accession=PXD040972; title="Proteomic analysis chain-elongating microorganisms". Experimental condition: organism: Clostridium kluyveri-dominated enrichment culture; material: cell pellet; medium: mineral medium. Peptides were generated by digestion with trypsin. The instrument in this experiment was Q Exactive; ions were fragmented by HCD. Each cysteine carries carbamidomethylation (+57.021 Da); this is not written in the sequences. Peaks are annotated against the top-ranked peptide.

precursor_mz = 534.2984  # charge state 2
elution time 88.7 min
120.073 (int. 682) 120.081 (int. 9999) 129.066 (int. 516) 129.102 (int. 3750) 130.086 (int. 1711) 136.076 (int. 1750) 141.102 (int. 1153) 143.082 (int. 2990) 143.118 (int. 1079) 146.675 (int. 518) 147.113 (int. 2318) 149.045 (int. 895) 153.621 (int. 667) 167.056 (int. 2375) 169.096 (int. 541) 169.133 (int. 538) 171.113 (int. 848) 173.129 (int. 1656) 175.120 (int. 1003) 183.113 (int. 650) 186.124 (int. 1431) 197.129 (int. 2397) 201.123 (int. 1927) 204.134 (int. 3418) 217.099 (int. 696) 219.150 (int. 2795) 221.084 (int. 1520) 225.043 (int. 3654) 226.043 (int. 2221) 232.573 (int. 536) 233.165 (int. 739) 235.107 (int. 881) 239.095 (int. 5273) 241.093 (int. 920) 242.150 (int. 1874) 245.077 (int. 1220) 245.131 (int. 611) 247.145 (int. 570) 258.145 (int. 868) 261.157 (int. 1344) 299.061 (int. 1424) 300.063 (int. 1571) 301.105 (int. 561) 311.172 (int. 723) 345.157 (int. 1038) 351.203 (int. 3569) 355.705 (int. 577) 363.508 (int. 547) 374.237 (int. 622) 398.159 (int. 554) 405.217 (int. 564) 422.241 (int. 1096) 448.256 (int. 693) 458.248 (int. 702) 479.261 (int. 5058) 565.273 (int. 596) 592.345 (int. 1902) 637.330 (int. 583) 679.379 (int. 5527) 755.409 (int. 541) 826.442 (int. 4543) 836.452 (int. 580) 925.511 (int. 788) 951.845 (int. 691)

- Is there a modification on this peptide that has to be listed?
  No, nothing to report.

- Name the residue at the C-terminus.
  K (lysine).

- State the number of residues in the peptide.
  Residue count: 11.

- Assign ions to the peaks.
  120.081 imm. F, 679.379 y7, 479.261 y5, 826.442 y8, 129.102 y1-H2O, 351.203 y3, 204.134 y2, 143.082 b2, 219.150 int. VF-CO, 147.113 y1, 201.123 int. SI, 592.345 y6, 242.150 b3, 130.086 y1-NH3, 173.129 int. SI-CO, 186.124 y2-H2O, 422.241 y4, 143.118 int. AV-CO, 235.107 int. FS, 258.145 int. SIG, 171.113 int. AV, 925.511 y9, 217.099 int. FS-H2O, 183.113 int. SI-H2O, 247.145 int. VF, 405.217 y4-NH3, 129.066 int. GA

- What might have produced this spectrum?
  AAVFSIGAFGK
Probability: 99%
Close rivals: none found

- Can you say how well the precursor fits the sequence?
  From the calculated m/z, 534.2978, an error of +1.0 ppm follows.

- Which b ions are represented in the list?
  b2 and b3.

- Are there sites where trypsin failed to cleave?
  No missed cleavages.

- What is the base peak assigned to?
  Assignment for m/z 120.081: imm. F, i.e. the immonium ion of phenylalanine.